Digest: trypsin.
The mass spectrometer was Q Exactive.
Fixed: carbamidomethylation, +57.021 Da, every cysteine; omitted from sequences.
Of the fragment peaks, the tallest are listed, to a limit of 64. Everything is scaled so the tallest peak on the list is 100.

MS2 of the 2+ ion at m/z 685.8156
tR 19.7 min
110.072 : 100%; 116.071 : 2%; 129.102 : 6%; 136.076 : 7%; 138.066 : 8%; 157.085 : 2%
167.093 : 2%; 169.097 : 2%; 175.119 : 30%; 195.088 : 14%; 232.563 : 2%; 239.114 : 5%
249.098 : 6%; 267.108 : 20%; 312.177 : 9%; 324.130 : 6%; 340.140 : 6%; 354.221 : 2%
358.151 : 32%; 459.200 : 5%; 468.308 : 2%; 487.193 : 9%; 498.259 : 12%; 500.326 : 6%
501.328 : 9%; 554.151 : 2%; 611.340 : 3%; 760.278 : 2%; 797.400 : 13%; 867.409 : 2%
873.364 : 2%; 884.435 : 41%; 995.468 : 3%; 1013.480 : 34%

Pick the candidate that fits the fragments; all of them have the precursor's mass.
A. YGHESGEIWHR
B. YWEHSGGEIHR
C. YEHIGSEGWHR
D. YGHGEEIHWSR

A
The counts of b and y ions that match are 10 for A, 2 for B, 4 for C and 3 for D.

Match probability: 0.99
Matched peaks: 110.072 H immonium | 136.076 Y immonium | 167.093 internal-GH-28 | 175.119 y1 | 195.088 internal-GH | 239.114 internal-HE-28 | 249.098 internal-HE-18 | 267.108 internal-HE | 312.177 y2 | 324.130 internal-GHE | 340.140 b3-18 | 358.151 b3 | 459.200 a4 | 487.193 b4 | 498.259 y3 | 611.340 y4 | 797.400 y6 | 867.409 y7-17 | 873.364 b8 | 884.435 y7 | 995.468 y8-18 | 1013.480 y8